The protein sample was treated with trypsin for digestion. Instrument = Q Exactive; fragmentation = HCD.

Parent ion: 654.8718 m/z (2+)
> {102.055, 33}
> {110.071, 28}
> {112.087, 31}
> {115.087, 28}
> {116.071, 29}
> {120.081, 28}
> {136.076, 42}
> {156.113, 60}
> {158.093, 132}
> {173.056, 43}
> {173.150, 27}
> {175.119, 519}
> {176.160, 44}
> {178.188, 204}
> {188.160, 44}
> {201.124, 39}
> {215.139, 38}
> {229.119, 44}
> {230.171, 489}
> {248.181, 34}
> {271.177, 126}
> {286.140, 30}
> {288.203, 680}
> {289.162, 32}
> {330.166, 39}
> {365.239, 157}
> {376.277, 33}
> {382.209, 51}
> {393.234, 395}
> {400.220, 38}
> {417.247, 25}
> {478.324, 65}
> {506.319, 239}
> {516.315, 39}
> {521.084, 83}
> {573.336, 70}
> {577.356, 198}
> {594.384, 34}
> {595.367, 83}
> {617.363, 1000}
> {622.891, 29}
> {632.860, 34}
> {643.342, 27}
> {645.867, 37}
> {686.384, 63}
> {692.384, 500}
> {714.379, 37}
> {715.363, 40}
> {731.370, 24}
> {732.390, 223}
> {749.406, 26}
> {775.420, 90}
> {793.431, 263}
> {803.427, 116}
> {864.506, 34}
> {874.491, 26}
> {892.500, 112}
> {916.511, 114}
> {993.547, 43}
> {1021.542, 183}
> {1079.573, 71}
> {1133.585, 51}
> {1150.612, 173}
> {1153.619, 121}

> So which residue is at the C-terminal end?
R, arginine.

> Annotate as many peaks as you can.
{"y1 +R": 175.119, "y2 +L": 288.203, "y3 +E": 417.247, "y4 +V": 516.315, "y5 +T": 617.363, "y6 +N[Deamidated]": 732.390, "y7 +A": 803.427, "y8 +I": 916.511, "b1 +[TMT6plex]-Y": 393.234, "b2 +I": 506.319, "b3 +A": 577.356, "b4 +N[Deamidated]": 692.384, "b5 +T": 793.431, "b6 +V": 892.500, "b7 +E": 1021.542, "y1-NH3": 158.093, "y2-NH3": 271.177, "y3-NH3": 400.220, "y6-H2O": 714.379, "y6-NH3": 715.363, "b5-H2O": 775.420, "b6-H2O": 874.491, "a1": 365.239, "a2": 478.324, "a6": 864.506, "a7": 993.547, "parent-H2O++": 645.867, "int. TV": 201.124, "int. VE": 229.119, "int. TVE": 330.166, "immonium E": 102.055, "immonium R-NH3": 112.087, "immonium Y": 136.076, "cleaved tag": 230.171}

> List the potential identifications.
1. [TMT6plex]-YIAN[Deamidated]TVELR (near certain)

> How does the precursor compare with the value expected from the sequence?
Referenced to the computed m/z of 654.8717, the error is +0.2 ppm.

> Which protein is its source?
Dolichyl-diphosphooligosaccharide--protein glycosyltransferase subunit 2 (RPN2, P04844), residues 358 to 366.

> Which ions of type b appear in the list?
b1, b2, b3, b4, b5, b6 and b7.

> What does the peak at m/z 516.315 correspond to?
m/z 516.315 represents y4, namely the last 4 residues (VELR), charge 1+.